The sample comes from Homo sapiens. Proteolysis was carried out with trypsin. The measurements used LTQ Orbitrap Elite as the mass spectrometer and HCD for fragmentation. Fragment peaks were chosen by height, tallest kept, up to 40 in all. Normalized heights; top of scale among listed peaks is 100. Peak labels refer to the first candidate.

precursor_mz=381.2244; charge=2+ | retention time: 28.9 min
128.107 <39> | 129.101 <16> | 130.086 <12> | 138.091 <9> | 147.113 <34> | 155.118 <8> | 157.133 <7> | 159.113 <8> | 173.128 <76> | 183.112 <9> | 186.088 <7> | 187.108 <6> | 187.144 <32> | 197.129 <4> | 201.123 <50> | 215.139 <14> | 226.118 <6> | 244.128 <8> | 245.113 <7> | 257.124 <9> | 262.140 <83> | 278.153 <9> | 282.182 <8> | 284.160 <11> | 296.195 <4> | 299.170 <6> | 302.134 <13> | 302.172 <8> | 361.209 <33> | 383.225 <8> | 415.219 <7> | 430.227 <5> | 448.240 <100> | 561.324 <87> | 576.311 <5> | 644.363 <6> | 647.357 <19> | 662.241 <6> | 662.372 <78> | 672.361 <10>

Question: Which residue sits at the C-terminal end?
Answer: K, lysine.

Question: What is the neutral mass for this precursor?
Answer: It is 760.434 Da, since (m/z − 1.00728) × 2 gives that value.

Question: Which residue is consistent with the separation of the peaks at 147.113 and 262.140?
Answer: The step is 115.027; aspartate (D) has residue mass 115.027 and matches it.

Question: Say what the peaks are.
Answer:
y1 147.113
y2 262.140
y3 361.209
y4 448.240
y5 561.324
y6 662.372
b2 201.123
y1-H2O 129.101
y1-NH3 130.086
y2-H2O 244.128
y2-NH3 245.113
y4-H2O 430.227
y6-H2O 644.363
b2-H2O 183.112
b3-H2O 296.195
b4-H2O 383.225
a2 173.128
SV-CO internal 159.113
SV internal 187.108
TI-CO internal 187.144
TI-H2O internal 197.129
TI internal 215.139
TIS-H2O internal 284.160
SVD internal 302.134
TIS internal 302.172
ISVD internal 415.219

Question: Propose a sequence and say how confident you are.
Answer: VTISVDK (prob. 0.98)

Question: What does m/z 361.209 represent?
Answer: The peak at m/z 361.209 is the ion y3, which here means the last 3 residues (VDK), charge 1+.